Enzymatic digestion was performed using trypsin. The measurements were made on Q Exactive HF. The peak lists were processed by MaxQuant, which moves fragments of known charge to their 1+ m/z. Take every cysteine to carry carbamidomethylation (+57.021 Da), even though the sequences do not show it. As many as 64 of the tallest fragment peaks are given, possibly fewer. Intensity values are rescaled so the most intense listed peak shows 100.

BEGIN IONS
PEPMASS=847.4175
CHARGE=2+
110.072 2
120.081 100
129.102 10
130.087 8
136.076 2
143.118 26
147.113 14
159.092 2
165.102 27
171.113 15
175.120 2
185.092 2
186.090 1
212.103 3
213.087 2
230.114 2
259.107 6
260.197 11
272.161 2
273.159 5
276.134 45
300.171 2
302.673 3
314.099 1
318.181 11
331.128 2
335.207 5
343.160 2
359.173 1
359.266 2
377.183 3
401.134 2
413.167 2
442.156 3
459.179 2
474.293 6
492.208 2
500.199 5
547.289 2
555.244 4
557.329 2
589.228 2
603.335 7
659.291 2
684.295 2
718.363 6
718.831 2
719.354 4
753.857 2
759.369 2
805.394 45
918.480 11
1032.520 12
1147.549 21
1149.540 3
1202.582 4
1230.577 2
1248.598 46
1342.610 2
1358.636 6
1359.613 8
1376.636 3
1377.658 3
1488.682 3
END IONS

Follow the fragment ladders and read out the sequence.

Precursor record: m/z 847.4175 | charge 2+ | neutral mass 1692.820 Da.

y series, C-terminal residue first, counted from water plus a proton (19.018):
y1 147.113: +128.095 = K
y2 260.197: +113.084 = L/I
y3 359.266: +99.069 = V
y4 474.293: +115.027 = a mass that would fit D
y5 603.335: +129.042 = E
y6 718.363: +115.028 = D
y7 805.394: +87.031 = S
y8 918.480: +113.086 = L/I
y9 1032.520: +114.040 = N
y10 1147.549: +115.029 = D
y11 1248.598: +101.049 = T
Step from the last y ion to MH+: 445.23 = a gap (residues unknown)

b series (read from the N-terminus; start 1.007, a proton):
b2 171.113: +170.106 = maybe A + V, or G + L/I; order not shown
b3 318.181: +147.068 = F
b5 547.289: +229.108 = maybe Q + T; order not shown

b 318.181 plus y 1248.598 differs from the neutral mass plus two protons by 128.06 = Q

Combined: <170.106>FQTDNLSDE<115.027>VLK. These steps give only the mass of each gap. L stands for leucine or isoleucine, which have the same mass.

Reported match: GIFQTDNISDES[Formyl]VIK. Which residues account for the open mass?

- GI: calculated 170.106, observed 170.106
- S[Formyl]: calculated 115.027, observed 115.027
Whole peptide: calculated 1692.821 Da, measured 1692.820.

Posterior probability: 90%
Peak annotations:
y1+ 147.11
y2+ 260.20
y3+ 359.27
y4+ 474.29
y5+ 603.34
y6+ 718.36
y7+ 805.39
y8+ 918.48
y9+ 1032.52
y10+ 1147.55
y11+ 1248.60
b2+ 171.11
b3+ 318.18
b5+ 547.29
y1-H2O+ 129.10
y1-NH3+ 130.09
y11-H2O+ 1230.58
y12-H2O+ 1358.64
y13-NH3++ 753.86
b3-H2O+ 300.17
a2+ 143.12
int. QT-H2O 212.10
int. QT 230.11
int. FQ 276.13
int. TDN 331.13
int. DNI 343.16
int. FQT-H2O 359.17
int. FQT 377.18
int. FQTD 492.21
imm F 120.08